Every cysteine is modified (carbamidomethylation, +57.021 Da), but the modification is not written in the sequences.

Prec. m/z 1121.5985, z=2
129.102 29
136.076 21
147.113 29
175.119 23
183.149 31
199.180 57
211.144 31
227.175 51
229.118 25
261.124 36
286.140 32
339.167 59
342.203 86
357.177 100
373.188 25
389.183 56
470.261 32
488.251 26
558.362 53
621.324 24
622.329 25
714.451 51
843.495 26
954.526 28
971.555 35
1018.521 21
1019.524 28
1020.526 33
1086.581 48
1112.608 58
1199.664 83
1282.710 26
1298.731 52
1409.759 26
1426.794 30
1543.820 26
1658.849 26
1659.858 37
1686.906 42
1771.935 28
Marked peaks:
147.113: y1
558.362: y5
714.451: y7
843.495: y8
971.555: y9
1086.581: y10
1199.664: y11
1298.731: y12
1426.794: y13
1686.906: y15
227.175: b2
342.203: b3
129.102: y1-H2O
954.526: y9-NH3
1409.759: y13-NH3
199.180: a2
1112.608: p-H2O 2+
229.118: internal-LD
261.124: internal-P(ox)F
286.140: internal-EGV
357.177: internal-LDQ
389.183: internal-P(ox)FQ
488.251: internal-P(ox)FQV
Top candidate: ILDVDP(ox)FQVLDQEGVGQLIK
Probability: 75%

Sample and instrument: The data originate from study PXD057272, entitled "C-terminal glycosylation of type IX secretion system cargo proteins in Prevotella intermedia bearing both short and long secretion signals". Sample origin: Prevotella intermedia ATCC 25611 = DSM 20706. The sample: strain: ATCC 25611; medium: brain-heart infusion and tryptic soy broth with hemin, vitamin K and cysteine; time: 24 h growth. Digestion was done with trypsin. Mass spectrometer used: Orbitrap Fusion Lumos.